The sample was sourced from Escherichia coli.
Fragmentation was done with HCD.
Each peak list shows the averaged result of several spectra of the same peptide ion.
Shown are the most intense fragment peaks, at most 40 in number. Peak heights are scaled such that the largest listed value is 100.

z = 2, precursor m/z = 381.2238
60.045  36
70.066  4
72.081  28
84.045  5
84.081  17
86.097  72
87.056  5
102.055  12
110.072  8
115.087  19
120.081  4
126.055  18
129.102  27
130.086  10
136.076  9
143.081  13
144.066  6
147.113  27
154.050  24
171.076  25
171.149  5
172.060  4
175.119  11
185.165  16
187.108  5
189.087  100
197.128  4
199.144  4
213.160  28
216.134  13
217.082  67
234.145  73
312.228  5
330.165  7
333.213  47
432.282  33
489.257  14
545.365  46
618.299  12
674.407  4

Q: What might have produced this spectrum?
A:
1. SEIVVSK (confident, 99%)

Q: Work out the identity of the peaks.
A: 189.087 a2+, 234.145 y2+, 86.097 imm L/I, 217.082 b2+, 333.213 y3+, 545.365 y5+, 60.045 a1+, 432.282 y4+, 213.160 int IV, 72.081 imm V, 129.102 y1-H2O+, 147.113 y1+, 84.081 imm K-NH3, 185.165 int IV-CO, 216.134 y2-H2O+, 102.055 imm E, 130.086 y1-NH3+, 330.165 b3+, 312.228 int IVV, 84.045 imm E-H2O, 171.149 int VV-CO, 187.108 int VS, 199.144 int VV, 674.407 y6+